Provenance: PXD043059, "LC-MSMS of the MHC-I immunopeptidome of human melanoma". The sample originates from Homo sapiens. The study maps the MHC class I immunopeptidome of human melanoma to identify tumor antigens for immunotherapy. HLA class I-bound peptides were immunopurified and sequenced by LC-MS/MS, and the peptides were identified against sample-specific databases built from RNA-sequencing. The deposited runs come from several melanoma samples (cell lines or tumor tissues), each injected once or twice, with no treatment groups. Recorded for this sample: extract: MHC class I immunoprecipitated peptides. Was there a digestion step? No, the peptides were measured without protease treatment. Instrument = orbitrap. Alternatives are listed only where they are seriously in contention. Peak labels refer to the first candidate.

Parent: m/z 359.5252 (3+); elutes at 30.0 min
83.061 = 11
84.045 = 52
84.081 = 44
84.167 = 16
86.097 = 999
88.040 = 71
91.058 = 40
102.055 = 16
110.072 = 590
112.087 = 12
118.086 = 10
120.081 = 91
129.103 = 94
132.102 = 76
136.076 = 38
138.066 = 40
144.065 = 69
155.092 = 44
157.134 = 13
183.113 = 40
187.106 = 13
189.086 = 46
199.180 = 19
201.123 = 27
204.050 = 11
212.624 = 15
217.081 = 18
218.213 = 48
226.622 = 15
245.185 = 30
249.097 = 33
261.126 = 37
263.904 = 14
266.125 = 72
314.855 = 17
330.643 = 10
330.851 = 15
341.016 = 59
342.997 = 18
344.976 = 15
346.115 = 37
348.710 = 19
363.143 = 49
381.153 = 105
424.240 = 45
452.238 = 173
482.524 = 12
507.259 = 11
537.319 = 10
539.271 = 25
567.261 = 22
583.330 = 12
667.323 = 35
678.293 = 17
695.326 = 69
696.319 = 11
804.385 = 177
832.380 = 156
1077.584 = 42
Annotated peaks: {"132.102": "y1", "245.185": "y2", "348.710": "y6^2", "266.125": "b2", "381.153": "b3", "695.326": "b6", "832.380": "b7", "249.097": "b2-NH3", "363.143": "b3-H2O", "678.293": "b6-NH3", "667.323": "a6", "804.385": "a7", "452.238": "internal SRAH", "84.045": "imm Q-NH3", "86.097": "imm L/I", "88.040": "imm D", "110.072": "imm H", "112.087": "imm R-NH3"}
Proposed sequence: HQDSRAHLL 0.98
Calculated mass: 1075.5523 Da
Mass error: +1.4 ppm
Intensity explained: 70%
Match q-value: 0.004
Protein match: Transmembrane protein 39A (TMEM39A, Q9NV64)
Position in protein: 203-211
Protein's organism: Homo sapiens
Neutral mass: 1075.554 Da
Stretches of unproven order: H1-Q2, S4-A6